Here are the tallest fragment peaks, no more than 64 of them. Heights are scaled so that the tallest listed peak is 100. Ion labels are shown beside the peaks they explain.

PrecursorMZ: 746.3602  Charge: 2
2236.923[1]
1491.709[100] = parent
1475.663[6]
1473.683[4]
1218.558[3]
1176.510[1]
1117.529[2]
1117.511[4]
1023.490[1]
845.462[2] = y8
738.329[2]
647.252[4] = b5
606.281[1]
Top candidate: RC(cam)NTDGLLGAVC(cam)R, probability 0.60

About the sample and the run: The digesting enzyme was trypsin. The data come from timsTOF Pro.